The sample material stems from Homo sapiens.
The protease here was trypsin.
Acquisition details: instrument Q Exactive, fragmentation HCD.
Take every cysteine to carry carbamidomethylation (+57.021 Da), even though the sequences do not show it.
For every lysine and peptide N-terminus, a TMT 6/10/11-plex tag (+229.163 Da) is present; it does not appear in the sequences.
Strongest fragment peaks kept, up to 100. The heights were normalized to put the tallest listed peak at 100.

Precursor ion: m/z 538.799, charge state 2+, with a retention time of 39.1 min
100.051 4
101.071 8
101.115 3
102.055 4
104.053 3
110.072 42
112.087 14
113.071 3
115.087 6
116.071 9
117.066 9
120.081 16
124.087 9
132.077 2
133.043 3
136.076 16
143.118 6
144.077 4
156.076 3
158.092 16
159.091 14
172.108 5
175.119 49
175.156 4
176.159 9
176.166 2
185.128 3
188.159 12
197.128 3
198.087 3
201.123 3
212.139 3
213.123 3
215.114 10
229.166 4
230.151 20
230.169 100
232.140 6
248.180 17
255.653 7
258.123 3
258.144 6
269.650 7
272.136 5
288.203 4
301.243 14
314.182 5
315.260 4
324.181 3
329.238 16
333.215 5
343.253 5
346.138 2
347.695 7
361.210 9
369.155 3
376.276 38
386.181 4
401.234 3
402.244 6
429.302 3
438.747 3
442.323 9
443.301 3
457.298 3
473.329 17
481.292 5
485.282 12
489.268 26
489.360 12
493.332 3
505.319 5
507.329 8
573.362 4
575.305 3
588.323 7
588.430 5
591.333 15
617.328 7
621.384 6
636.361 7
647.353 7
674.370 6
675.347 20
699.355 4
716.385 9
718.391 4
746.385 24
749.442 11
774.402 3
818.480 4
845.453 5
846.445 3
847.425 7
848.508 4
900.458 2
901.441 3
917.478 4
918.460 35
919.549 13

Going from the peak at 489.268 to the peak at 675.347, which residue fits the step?
The residue mass of tryptophan (W) is 186.079, which matches the gap of 186.079.

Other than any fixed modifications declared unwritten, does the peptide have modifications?
No, none to report.

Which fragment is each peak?
y1 (175.119), y2 (232.140), y4 (402.244), y5 (588.323), y6 (716.385), b1 (361.210), b2 (489.268), b3 (675.347), b4 (746.385), b5 (845.453), y1-NH3 (158.092), y2-NH3 (215.114), y3-NH3 (314.182), y6-NH3 (699.355), a1 (333.215), a3 (647.353), a4 (718.391), int. QWA (386.181), Q immonium (101.071), M immonium (104.053), R-NH3 immonium (112.087), W immonium (159.091), whole tag (230.169)

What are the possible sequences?
1. MQWAVGR (0.99)

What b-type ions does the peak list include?
b1, b2, b3, b4 and b5.